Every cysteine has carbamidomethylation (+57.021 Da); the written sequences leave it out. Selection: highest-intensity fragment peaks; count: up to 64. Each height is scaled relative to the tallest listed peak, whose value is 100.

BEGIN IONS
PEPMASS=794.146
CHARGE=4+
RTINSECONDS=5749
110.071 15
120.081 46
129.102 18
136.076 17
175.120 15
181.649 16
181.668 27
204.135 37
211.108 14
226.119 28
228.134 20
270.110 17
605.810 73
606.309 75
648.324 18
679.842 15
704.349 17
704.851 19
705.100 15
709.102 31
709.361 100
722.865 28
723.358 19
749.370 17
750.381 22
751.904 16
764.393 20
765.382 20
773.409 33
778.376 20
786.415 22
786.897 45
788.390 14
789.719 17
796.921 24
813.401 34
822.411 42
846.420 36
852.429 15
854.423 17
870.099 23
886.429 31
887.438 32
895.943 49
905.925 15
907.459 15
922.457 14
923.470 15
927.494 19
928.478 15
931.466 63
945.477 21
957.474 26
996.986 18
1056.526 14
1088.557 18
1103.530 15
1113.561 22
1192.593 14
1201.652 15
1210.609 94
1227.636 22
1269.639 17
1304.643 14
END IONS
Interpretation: LNGGPQAVADAAHQAGIASSFPGVAHTLSEDGK - 0.90
Elemental formula: C136H213N41O47
Theoretical neutral mass: 3172.5538 Da
Backbone bonds with an ion: 13 of 32
Protein match: Penicillin-binding protein 1A (ponA1, P71707)
Species: Mycobacterium tuberculosis
Order not shown by the fragments: L1-N2, G3-D10, A11-Q14, A15-I17, A18-S19, S20-F21, L28-D31, G32-K33
Peak identities:
mz,ion
1210.609,y12
606.309,y12²⁺ isotope
605.810,y12²⁺
120.081,immonium F
204.135,y2
813.401,b18-NH3²⁺
887.438,y8 isotope
886.429,y8
722.865,y14²⁺
957.474,y9
786.415,b17²⁺
1113.561,y11
228.134,b2
129.102,y1-H2O
648.324,y6
749.370,y7
110.071,immonium H
923.470,b10
922.457,y19²⁺
1192.593,y12-H2O
211.108,b2-NH3
1056.526,y10

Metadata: The sample is from Mycobacterium tuberculosis H37Rv. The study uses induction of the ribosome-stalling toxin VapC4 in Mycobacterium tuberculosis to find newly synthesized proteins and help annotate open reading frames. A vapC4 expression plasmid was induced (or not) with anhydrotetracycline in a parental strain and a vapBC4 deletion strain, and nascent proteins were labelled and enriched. Digested with trypsin. Acquisition was done on Orbitrap Eclipse.